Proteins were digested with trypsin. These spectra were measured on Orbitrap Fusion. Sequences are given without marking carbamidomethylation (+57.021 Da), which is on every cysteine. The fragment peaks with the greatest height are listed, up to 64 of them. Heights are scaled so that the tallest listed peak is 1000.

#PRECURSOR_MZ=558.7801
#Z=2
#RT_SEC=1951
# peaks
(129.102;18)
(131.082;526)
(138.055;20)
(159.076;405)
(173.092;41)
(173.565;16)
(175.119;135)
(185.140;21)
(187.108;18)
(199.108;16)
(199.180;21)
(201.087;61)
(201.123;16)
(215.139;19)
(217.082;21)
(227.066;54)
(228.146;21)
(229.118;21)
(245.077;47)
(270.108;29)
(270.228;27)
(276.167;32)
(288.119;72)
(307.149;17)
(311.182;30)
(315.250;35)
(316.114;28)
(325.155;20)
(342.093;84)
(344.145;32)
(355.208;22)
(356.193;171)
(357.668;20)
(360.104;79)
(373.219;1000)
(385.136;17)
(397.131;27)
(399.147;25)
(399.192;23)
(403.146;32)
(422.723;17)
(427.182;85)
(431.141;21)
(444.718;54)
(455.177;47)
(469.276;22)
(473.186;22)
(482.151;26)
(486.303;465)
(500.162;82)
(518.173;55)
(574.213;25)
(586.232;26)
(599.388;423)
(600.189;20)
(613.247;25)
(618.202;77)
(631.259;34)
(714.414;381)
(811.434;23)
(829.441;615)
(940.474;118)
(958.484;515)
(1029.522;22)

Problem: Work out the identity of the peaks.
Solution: 131.082 a2+ | 159.076 b2+ | 173.092 int AE-CO | 175.119 y1+ | 199.108 int PT | 201.087 int AE | 201.123 int DL-CO | 217.082 int ED-CO | 227.066 int ED-H2O | 229.118 int DL | 245.077 int ED | 270.108 b3-H2O+ | 276.167 y2+ | 288.119 b3+ | 316.114 int AED | 342.093 int EDD-H2O | 344.145 int DDL | 355.208 y3-H2O+ | 356.193 y3-NH3+ | 360.104 int EDD | 373.219 y3+ | 385.136 b4-H2O+ | 403.146 b4+ | 431.141 int AEDD | 469.276 y4-NH3+ | 473.186 int EDDL | 486.303 y4+ | 500.162 b5-H2O+ | 518.173 b5+ | 599.388 y5+ | 613.247 b6-H2O+ | 631.259 b6+ | 714.414 y6+ | 811.434 y7-H2O+ | 829.441 y7+ | 940.474 y8-H2O+ | 958.484 y8+ | 1029.522 y9+

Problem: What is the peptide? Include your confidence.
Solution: SAEDDLLPTR
Chance of being right: 99%

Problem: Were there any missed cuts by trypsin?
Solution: Missed cleavages: none.

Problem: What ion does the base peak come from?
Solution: The peak at m/z 373.219 comes from y3+, that is, the last 3 residues (PTR), charge 1+.

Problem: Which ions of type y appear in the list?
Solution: y1, y2, y3, y4, y5, y6, y7, y8 and y9.

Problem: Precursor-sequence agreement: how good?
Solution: m/z calculated: 558.7802. Resulting error: -0.2 ppm.